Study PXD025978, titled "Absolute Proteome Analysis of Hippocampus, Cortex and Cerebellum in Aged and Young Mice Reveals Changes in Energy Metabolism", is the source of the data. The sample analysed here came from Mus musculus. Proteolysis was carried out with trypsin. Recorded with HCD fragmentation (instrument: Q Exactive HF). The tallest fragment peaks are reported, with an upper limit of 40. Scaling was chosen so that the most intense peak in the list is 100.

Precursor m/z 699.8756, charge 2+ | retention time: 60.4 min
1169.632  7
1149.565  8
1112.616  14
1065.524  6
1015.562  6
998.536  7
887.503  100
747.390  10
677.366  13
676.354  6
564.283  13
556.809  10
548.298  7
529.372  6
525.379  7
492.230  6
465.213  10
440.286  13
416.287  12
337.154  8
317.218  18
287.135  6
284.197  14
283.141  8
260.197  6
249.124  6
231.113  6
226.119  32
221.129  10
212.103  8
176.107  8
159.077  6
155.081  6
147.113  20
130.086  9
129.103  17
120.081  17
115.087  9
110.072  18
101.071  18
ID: ASAGPQPLLVQSCK - 0.99
Molecular formula: C60H103N17O19S
Mass error: +2.1 ppm
Matched intensity: 64%
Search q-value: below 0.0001
From protein: Talin-1 (Tln1, P26039)
Precursor neutral mass: 1397.737 Da
Stretches of unproven order: A1-S2, P7-L8, S12-C13
Fragment ions: 101.071 (imm Q), 129.103 (y1-H2O), 130.086 (y1-NH3), 147.113 (y1), 155.081 (internal GP), 159.077 (b2), 212.103 (b3-H2O), 226.119 (internal PQ), 283.141 (internal GPQ), 287.135 (b4), 337.154 (y3), 465.213 (y4), 548.298 (y10-NH3++), 556.809 (y10++), 564.283 (y5), 677.366 (y6), 887.503 (y8), 998.536 (y9-NH3), 1015.562 (y9), 1112.616 (y10), 1169.632 (y11)
Likely interfering peptide: FTTSDVAAIETDK [z=2] - 249.124 (b2), 492.230 (y4), 676.354 (y6), 747.390 (y7), 1149.565 (y11)